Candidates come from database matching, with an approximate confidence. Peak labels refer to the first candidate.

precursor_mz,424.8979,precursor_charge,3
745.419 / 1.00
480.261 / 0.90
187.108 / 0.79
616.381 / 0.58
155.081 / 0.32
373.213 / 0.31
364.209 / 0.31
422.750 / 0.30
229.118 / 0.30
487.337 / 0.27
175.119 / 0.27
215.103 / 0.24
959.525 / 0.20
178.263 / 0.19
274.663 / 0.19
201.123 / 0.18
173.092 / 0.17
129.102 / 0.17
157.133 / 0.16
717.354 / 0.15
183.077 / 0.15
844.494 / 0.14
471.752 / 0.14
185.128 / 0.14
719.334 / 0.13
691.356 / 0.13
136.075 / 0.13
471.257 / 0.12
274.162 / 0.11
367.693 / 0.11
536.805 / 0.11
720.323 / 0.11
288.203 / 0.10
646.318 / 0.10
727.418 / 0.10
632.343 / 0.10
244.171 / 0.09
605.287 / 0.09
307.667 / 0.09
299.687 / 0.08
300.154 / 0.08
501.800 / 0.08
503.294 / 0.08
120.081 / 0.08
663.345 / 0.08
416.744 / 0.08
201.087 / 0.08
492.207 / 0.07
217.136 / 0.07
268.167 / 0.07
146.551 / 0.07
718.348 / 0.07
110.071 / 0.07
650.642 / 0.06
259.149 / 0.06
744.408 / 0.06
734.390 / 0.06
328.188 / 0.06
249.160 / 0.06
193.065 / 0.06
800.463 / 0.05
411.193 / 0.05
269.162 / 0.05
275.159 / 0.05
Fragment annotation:
157.133 AI-CO internal
173.092 a2
183.077 b2-H2O
185.128 AI internal
187.108 DV-CO internal
201.087 b2
201.123 ID-CO internal
215.103 DV internal
229.118 ID internal
244.171 y4 2+
288.203 y2
299.687 y5-H2O 2+
300.154 AID internal
328.188 IDV internal
364.209 y6-H2O 2+
373.213 y6 2+
411.193 b4-H2O
422.750 y7 2+
471.257 y8-H2O 2+
471.752 y8-NH3 2+
480.261 y8 2+
487.337 y4
536.805 y9 2+
616.381 y5
727.418 y6-H2O
745.419 y6
844.494 y7
959.525 y8
Proposed sequence: EAIDVEEAKRL (prob. 0.99)
Mods: none; Cleavages seen: 7 of 10; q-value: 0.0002; Taxon: Homo sapiens; Residues whose order the peaks leave open: E1-A2, A8-K9, R10-L11

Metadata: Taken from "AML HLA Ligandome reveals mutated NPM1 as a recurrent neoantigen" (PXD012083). Organism: Homo sapiens. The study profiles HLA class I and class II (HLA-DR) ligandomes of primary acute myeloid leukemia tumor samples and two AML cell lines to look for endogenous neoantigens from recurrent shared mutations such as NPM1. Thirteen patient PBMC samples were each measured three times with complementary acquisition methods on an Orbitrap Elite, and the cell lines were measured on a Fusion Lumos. No protease digestion was performed before the peptides were measured. Fragment ions were generated by HCD.